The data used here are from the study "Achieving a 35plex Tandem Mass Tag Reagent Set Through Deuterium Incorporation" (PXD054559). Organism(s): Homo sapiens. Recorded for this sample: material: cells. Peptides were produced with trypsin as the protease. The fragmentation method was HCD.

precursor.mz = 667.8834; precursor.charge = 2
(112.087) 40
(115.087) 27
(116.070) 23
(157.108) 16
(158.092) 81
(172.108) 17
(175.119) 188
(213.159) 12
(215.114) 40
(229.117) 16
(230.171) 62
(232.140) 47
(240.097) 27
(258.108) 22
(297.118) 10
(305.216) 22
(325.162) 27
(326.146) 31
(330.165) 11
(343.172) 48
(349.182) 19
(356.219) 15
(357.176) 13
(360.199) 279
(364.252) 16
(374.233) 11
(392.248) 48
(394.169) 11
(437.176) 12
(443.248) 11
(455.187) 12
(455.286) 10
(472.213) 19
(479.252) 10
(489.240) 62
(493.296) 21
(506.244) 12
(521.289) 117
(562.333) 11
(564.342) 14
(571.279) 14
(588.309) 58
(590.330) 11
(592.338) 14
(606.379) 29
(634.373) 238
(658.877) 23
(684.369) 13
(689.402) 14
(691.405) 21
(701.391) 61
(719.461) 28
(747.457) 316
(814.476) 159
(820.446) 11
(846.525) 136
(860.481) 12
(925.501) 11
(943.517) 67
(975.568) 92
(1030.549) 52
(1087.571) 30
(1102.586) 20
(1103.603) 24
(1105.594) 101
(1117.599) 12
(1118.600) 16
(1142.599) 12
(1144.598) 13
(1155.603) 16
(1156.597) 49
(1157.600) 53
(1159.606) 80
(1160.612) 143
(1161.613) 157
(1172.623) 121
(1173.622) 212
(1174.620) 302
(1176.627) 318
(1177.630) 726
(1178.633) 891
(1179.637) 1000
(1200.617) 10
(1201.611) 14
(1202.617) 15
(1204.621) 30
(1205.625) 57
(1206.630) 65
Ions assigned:
112.087 → immonium R-NH3
157.108 → y1-H2O
158.092 → y1-NH3
175.119 → y1
215.114 → y2-NH3
232.140 → y2
305.216 → intact tag
343.172 → y3-NH3
356.219 → internal-ELL
357.176 → internal-VEQ
360.199 → y3
364.252 → a1
392.248 → b1
455.286 → internal-ELLV
472.213 → y4-NH3
489.240 → y4
493.296 → a2
521.289 → b2
571.279 → y5-NH3
588.309 → y5
606.379 → a3
634.373 → b3
658.877 → p-H2O^2
684.369 → y6-NH3
701.391 → y6
719.461 → a4
747.457 → b4
814.476 → y7
846.525 → b5
925.501 → y8-H2O
943.517 → y8
975.568 → b6
Plausible peptides:
1) (tmtpro)-SELLVEQGR - 99%
Modified residues: a TMTpro tag on the N-terminus
Molecular formula: C51[13C]7H100N14[15N]2O19
Theoretical neutral mass: 1333.7526 Da
Error: -0.3 ppm
Matched intensity: 32%
Bonds covered: 8 of 8
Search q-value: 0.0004
Protein match: DNA repair protein RAD50 (RAD50, Q92878)
Taxon: Homo sapiens
Observed mass: 1333.752 Da